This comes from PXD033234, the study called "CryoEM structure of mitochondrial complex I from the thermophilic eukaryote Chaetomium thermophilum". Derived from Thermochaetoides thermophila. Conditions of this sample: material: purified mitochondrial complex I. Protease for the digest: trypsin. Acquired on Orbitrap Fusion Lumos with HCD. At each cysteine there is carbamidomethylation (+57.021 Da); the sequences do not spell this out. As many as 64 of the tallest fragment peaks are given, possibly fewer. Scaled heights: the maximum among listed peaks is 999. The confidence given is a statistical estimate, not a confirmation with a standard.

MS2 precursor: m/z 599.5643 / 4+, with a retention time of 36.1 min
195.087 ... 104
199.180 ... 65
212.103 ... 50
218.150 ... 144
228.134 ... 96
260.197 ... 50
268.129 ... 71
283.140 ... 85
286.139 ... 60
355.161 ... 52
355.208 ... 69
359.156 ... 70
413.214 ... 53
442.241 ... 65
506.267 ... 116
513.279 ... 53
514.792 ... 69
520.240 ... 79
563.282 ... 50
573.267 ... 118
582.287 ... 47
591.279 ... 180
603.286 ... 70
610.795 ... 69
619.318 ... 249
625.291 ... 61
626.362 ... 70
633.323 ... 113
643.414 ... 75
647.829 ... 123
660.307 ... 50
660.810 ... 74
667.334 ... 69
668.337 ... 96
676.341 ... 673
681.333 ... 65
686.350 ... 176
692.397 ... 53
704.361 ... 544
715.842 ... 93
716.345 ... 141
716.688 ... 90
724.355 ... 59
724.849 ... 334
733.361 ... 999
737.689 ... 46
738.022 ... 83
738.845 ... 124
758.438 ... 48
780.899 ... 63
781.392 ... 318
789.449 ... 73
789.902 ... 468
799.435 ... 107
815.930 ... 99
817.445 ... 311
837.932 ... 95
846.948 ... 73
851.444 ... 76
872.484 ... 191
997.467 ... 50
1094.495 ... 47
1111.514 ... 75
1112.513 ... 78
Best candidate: APTSSFLILNGGPENRDIASHAK
How sure: confident
Formula: C104H167N31O34 | Share of listed intensity explained: 70% | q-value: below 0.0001 | From protein: Cholesterol oxidase (CTHT_0027980, G0S7F7) | Precursor neutral mass: 2394.228 Da | Order not shown by the fragments: A1-F6, P13-E14, N15-D17, A22-K23
Annotated peaks: 733.361 [y14^2], 676.341 [y13^2], 704.361 [b7], 789.902 [y15^2], 724.849 [y14-NH3^2], 781.392 [y15-NH3^2], 817.445 [b8], 619.318 [y11^2], 591.279 [b6], 686.350 [b7-H2O], 218.150 [y2], 647.829 [y12^2], 573.267 [b6-H2O], 506.267 [y9^2], 633.323 [internal PTSSFL], 799.435 [b8-H2O], 228.134 [internal LN], 837.932 [y16-NH3^2], 520.240 [internal PTSSF], 789.449 [a8], 268.129 [internal PTS-H2O], 626.362 [y6], 355.208 [y3], 667.334 [y13-H2O^2], 442.241 [y4], 780.899 [y15-H2O^2], 286.139 [internal PTS], 413.214 [y11^3], 513.279 [y5], 212.103 [internal GGP], 563.282 [a6]